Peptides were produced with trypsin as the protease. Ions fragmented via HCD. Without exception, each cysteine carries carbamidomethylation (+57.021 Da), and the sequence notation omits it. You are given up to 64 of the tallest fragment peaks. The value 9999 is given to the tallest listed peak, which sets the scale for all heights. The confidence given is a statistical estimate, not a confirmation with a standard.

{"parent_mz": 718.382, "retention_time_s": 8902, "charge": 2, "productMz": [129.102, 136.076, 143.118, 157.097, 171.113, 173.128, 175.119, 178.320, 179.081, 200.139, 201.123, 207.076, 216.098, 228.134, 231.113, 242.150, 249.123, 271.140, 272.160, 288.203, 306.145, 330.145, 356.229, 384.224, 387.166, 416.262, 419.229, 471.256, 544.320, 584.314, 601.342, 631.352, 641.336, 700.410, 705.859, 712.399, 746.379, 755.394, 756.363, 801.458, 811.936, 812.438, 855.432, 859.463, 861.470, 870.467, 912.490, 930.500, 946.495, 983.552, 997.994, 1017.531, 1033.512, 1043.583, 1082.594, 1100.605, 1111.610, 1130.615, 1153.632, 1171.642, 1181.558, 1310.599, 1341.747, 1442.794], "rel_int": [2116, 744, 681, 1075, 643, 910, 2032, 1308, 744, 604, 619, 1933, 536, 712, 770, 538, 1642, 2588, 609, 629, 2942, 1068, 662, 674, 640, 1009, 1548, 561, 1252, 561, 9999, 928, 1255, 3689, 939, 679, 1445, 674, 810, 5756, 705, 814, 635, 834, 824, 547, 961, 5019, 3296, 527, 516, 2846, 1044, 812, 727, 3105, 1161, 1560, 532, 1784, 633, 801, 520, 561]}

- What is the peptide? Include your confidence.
  1) [Carbamyl]-YVLASLDQSLQR, 0.85

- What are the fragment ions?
  - 946.495: y8
- 306.145: b2
- 1017.531: y9
- 175.119: y1
- 207.076: b1
- 1130.615: y10
- 419.229: b3
- 746.379: y6
- 416.262: y3
- 631.352: y5
- 859.463: y7
- 136.076: Imm-Y
- 179.081: a1
- 272.160: internal-LAS